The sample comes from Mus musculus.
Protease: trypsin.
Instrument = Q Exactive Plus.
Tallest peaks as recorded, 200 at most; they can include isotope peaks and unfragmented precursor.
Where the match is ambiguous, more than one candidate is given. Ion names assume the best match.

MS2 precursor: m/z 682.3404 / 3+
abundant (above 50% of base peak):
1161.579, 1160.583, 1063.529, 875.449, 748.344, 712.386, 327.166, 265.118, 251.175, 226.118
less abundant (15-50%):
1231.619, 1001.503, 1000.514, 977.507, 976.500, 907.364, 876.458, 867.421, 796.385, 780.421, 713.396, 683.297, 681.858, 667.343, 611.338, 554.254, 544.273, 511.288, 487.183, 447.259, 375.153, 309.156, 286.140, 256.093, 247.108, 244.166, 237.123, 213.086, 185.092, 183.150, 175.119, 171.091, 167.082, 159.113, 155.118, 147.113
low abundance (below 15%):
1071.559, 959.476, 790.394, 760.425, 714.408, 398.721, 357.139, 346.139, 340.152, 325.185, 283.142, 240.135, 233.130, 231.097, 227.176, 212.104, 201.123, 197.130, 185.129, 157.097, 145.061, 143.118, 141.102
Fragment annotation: 1160.583 (y10), 1063.529 (y9), 1161.579 (y10 iso1), 712.386 (y6), 875.449 (y7), 327.166 (int. TPQ), 611.338 (y5), 147.113 (y1), 976.500 (y8), 309.156 (int. TPQ-H2O), 256.093 (b3-H2O), 977.507 (y8 iso1), 876.458 (y7 iso1), 511.288 (int. PQTIA), 867.421 (b9-H2O), 713.396 (y6 iso1), 1231.619 (y11), 286.140 (int. PST), 796.385 (b8-H2O), 375.153 (b4), 145.061 (b2), 959.476 (y8-NH3), 357.139 (b4-H2O)
Rank 1: GSETPQTIAPSTYTSTYLK
Match probability: 0.99
Mods: none
Precursor error: -0.3 ppm
Share of listed intensity explained: 44%
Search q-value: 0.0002
Protein match: Protein phosphatase 1 regulatory subunit 12B (Ppp1r12b, Q8BG95)
Species: Mus musculus
Precursor neutral mass: 2043.999 Da
Order not shown by the fragments: G1-S2, E3-T4, P5-I8, S15-L18